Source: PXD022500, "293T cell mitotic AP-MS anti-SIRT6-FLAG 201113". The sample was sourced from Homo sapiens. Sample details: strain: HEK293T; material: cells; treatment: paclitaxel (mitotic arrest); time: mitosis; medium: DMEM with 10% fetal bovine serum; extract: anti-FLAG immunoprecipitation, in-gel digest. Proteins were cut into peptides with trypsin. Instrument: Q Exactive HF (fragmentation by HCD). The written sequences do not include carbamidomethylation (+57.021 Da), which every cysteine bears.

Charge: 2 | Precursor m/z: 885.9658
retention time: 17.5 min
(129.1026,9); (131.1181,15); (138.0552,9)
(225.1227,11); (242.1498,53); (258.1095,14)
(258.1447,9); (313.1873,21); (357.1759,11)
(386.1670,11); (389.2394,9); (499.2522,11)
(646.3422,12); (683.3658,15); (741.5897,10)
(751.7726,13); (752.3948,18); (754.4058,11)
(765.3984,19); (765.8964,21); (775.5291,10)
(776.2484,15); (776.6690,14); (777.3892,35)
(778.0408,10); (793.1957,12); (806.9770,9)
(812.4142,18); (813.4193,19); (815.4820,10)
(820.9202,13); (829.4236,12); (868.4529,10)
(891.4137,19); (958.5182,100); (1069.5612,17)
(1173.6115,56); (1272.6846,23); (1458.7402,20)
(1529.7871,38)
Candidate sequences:
* IQAGEVSQPSKEQLEK | 0.99
Molecular formula: C75H127N21O28
Theoretical neutral mass: 1769.9159 Da
Precursor mass error: +0.6 ppm
Share of listed intensity explained: 65%
Cleavages seen: 8 of 15
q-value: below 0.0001
From protein: Partner of Y14 and mago (PYM1, Q9BRP8)
Species: Homo sapiens
Neutral mass: 1769.917 Da
Order not shown by the fragments: G4-E5, S7-Q8, P9-K11, E12-Q13, L14-K16
Interpreted peaks: y1-H2O 129.1026 | b2-NH3 225.1227 | b2 242.1498 | internal-EQ 258.1095 | y2-H2O 258.1447 | b3 313.1873 | internal-AGEV 357.1759 | internal-QAGE 386.1670 | y3 389.2394 | b5 499.2522 | y5 646.3422 | y14++ 765.3984 | y14++ M+1 765.8964 | b8 813.4193 | y15++ 829.4236 | y8 958.5182 | y9-NH3 1069.5612 | y10 1173.6115 | y11 1272.6846 | y13 1458.7402 | y14 1529.7871